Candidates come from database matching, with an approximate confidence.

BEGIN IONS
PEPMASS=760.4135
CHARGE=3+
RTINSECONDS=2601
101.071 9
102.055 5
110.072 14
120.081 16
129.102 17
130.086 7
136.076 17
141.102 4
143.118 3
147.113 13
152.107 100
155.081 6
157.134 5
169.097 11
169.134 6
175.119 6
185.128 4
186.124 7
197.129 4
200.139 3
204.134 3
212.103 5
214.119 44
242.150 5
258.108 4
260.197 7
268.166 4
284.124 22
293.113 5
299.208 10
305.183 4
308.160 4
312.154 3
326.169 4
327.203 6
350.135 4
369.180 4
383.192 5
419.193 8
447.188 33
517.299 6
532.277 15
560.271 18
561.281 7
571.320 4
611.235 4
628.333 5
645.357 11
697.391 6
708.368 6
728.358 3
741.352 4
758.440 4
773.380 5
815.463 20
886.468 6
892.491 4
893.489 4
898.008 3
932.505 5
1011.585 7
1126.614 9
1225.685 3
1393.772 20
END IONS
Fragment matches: {"y1": 147.113, "y2": 260.197, "y4": 517.299, "y5": 645.357, "y6": 758.440, "y7": 815.463, "y8": 1011.585, "y9": 1126.614, "y10": 1225.685, "y12": 1393.772, "y12 2+": 697.391, "b3": 214.119, "b4": 327.203, "b8": 773.380, "b9": 886.468, "y1-H2O": 129.102, "y1-NH3": 130.086, "y5-NH3": 628.333, "a3": 186.124, "a4": 299.208, "internal IPG": 268.166, "internal PGE": 284.124, "internal GEY": 350.135, "internal DK[+68.0262]G": 369.180, "internal PAVD": 383.192, "internal PGEY": 447.188, "internal PGEYI": 560.271, "imm(Q)": 101.071, "imm(E)": 102.055, "imm(Y)": 136.076}
Best match: GGVIPGEYIPAVDK[+68.0262]GIQEQLK
Estimated confidence: firm
PTMs: crotonylation on K14; Molecular formula: C104H167N25O32; Calculated mass: 2278.2209 Da; Precursor mass error: -1.0 ppm; Share of listed intensity explained: 54%; Source protein: Elongation factor G (fusA, P0A6N0); Species: Escherichia coli; Precursor neutral mass: 2278.219 Da; Order not fixed by the main ion series: G1-V3, P5-Y8, P10-A11, E18-Q19

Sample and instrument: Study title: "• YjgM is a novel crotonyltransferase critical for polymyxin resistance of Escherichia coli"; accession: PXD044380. The sample derives from Escherichia coli. The sample: material: whole-cell protein; genotype: wild type; extract: crotonyl-lysine peptide enrichment. Digest: trypsin. The mass spectrometer used was Q Exactive, with HCD as the fragmentation method.